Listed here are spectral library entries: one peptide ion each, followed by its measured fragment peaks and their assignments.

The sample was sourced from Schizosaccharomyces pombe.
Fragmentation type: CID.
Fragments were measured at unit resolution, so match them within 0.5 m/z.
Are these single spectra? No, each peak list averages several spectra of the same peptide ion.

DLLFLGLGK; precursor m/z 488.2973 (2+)
* 183.10 16
* 201.10 282 <a2>
* 204.10 49 <y2>
* 229.10 320 <b2>
* 230.20 13
* 261.30 10
* 296.30 22
* 297.20 64
* 313.30 12
* 314.30 13
* 317.40 43 <y3>
* 324.30 35 <b3-H2O>
* 342.40 214 <b3>
* 343.50 11
* 348.90 12
* 374.30 244 <y4>
* 375.40 16 <y4 iso1>
* 376.30 13
* 392.20 11
* 417.30 10
* 422.60 14
* 427.30 10
* 428.30 17
* 429.20 13
* 430.70 20
* 431.50 15
* 435.20 13
* 437.00 11
* 442.30 23
* 443.40 28
* 444.40 33
* 448.40 11
* 452.30 493
* 456.00 11
* 457.40 11
* 460.40 19
* 496.30 17
* 535.80 13
* 547.60 11
* 555.40 10
* 563.00 15
* 574.60 21
* 576.00 15
* 576.80 26
* 578.50 11
* 584.10 23
* 592.00 24
* 602.40 108 <b5>
* 612.70 15
* 616.00 39
* 634.40 738 <y6>
* 635.50 76 <y6 iso1>
* 641.90 10
* 650.50 12
* 659.50 39 <b6>
* 667.80 13
* 703.30 12
* 715.60 14
* 747.40 999 <y7>
* 748.50 172 <y7 iso1>
* 754.50 43 <b7-H2O>
* 772.30 99 <b7>
* 773.40 18 <b7 iso1>
* 829.50 26 <b8>
Confidence in the match: 99%

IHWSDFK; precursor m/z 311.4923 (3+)
* 120.10 37 <imm(F)>
* 129.10 88 <y1-H2O>
* 130.10 283 <y1-NH3>
* 147.20 35 <y1>
* 159.10 31 <imm(W)>
* 166.10 26
* 197.00 22
* 205.20 42
* 219.10 31
* 231.20 24
* 234.20 47
* 239.80 59
* 240.20 24
* 248.80 270 <y4++>
* 251.10 233 <b2>
* 252.30 37
* 262.80 55
* 266.30 84
* 267.10 33
* 270.00 25
* 275.30 80
* 276.20 104 <y2-H2O>
* 277.10 61
* 283.10 77
* 284.30 47
* 288.40 28
* 291.00 22
* 293.10 278
* 294.20 999 <y2>
* 295.20 140
* 296.50 53
* 297.40 42
* 299.60 80
* 302.00 141
* 302.80 35
* 305.70 357 <precursor-H2O+++>
* 320.30 468 <b5++>
* 324.20 42
* 333.10 133
* 341.70 96 <y5++>
* 345.20 50
* 371.10 56
* 372.20 32
* 377.30 40
* 379.80 34
* 383.20 45
* 384.40 45
* 389.20 45
* 393.30 438
* 395.30 75
* 401.40 71
* 402.40 35
* 409.20 253 <y3>
* 410.30 575 <y6++>
* 411.20 25
* 437.30 78 <b3>
* 492.20 78
* 496.20 27 <y4>
* 506.30 71
* 510.20 23
* 524.30 69 <b4>
* 525.40 30 <b4 iso1>
* 526.30 96
* 639.30 37 <b5>
Confidence in the match: 99%

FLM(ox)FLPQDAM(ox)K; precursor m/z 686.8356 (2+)
* 341.00 84
* 342.10 39
* 343.10 94
* 355.20 40
* 356.20 43
* 357.00 45
* 408.30 83 <b3>
* 429.20 79
* 430.10 83
* 431.30 179
* 432.30 55
* 480.20 48 <y4>
* 502.30 37
* 503.30 33
* 510.40 36
* 555.20 97 <b4>
* 557.00 160 <y9++>
* 604.40 111 <y10-H2O++>
* 605.20 35
* 608.30 35 <y5>
* 612.40 43
* 613.50 45 <y10++>
* 620.40 68
* 622.90 49
* 623.40 73
* 624.20 33
* 633.90 81
* 640.30 121
* 641.50 138
* 642.30 50
* 643.20 43
* 645.50 38
* 651.20 62
* 651.90 40
* 652.40 63
* 655.00 98
* 656.30 47
* 659.50 64
* 660.90 66
* 665.30 81
* 665.90 45
* 668.40 649 <b5>
* 669.30 254 <b5 iso1>
* 670.30 78
* 674.20 60
* 675.10 98
* 675.80 44
* 677.50 202
* 678.10 158 <precursor-H2O++>
* 678.70 92
* 705.40 999 <y6>
* 706.40 199 <y6 iso1>
* 818.50 152 <y7>
* 819.20 56
* 820.50 70
* 852.80 44
* 881.70 60
* 893.40 39 <b7>
* 907.30 33
* 965.50 141 <y8>
* 966.50 68 <y8 iso1>
* 1110.30 44
* 1112.30 52
* 1226.40 35
Confidence in the match: 99%

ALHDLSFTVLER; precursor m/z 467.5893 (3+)
* 258.80 48 <y4++>
* 304.20 218 <y2>
* 309.30 109 <y5++>
* 361.50 49
* 369.60 48
* 370.20 53
* 377.40 95
* 378.70 58
* 392.50 110
* 400.20 397 <y3-NH3 or y10-H2O+++>
* 403.30 62
* 413.50 61
* 417.20 999 <y3>
* 418.40 116 <y3 iso1>
* 420.80 75
* 422.20 64
* 425.90 76
* 429.40 91
* 431.60 113
* 434.20 247 <b8-H2O++>
* 436.10 73
* 437.80 86
* 440.30 75
* 443.20 206 <b8++>
* 444.00 71
* 446.10 104
* 447.10 83
* 449.20 271
* 450.20 195
* 450.90 59
* 452.40 148
* 455.70 452
* 456.90 58
* 458.20 333
* 458.90 170
* 461.50 356 <precursor-H2O+++>
* 469.90 113
* 474.90 172
* 478.90 126
* 483.80 591 <b9-H2O++>
* 484.50 59
* 493.00 491 <b9++>
* 516.40 270 <y4>
* 531.40 55
* 538.80 81
* 540.50 83 <y9++ or b10-H2O++>
* 542.00 56
* 549.30 171 <b10++>
* 550.00 87
* 551.90 68
* 570.40 92
* 584.20 50
* 587.10 80
* 587.90 53
* 590.80 75
* 593.60 77
* 599.90 278
* 617.40 161 <y5>
* 634.50 50
* 637.10 121
* 640.20 83
* 784.30 118 <b7>
* 801.40 54
* 885.50 56 <b8>
Confidence in the match: 99%

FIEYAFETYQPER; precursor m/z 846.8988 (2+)
* 401.30 999 <y3>
* 402.30 113 <y3 iso1>
* 511.40 111
* 512.30 117 <y4-NH3>
* 529.30 471 <y4>
* 530.30 94 <y4 iso1>
* 624.30 147 <b5>
* 692.40 309 <y5>
* 693.40 80 <y5 iso1>
* 716.60 62
* 719.80 75
* 721.20 71
* 754.90 64
* 764.70 95
* 771.30 198 <b6>
* 776.40 108 <y6-NH3>
* 793.40 431 <y6>
* 794.40 203 <y6 iso1>
* 802.90 79
* 806.30 84
* 809.30 96
* 811.80 181
* 820.10 89
* 821.50 96
* 824.60 89
* 828.40 289
* 829.00 221
* 830.20 148
* 831.00 120
* 832.50 104
* 835.20 90
* 837.70 139 <precursor-H2O++>
* 900.40 220 <b7>
* 901.50 81 <b7 iso1>
* 909.50 77
* 922.40 292 <y7>
* 923.50 110 <y7 iso1>
* 983.50 97 <b8-H2O>
* 997.40 82
* 998.40 104
* 1001.50 159 <b8>
* 1002.10 92
* 1032.50 64
* 1038.50 138
* 1039.50 74
* 1051.50 116 <y8-H2O>
* 1052.50 90 <y8-H2O iso1>
* 1069.40 534 <y8>
* 1070.60 164 <y8 iso1>
* 1120.70 67
* 1140.50 208 <y9>
* 1146.40 328 <b9-H2O>
* 1147.30 170 <b9-H2O iso1>
* 1153.10 86
* 1164.40 458 <b9>
* 1165.60 175 <b9 iso1>
* 1274.70 198 <b10-H2O>
* 1275.50 154
* 1292.40 905 <b10>
* 1293.40 404 <b10 iso1>
* 1303.50 131 <y10>
* 1304.50 104 <y10 iso1>
* 1432.60 83 <y11>
* 1518.40 91
Confidence in the match: 99%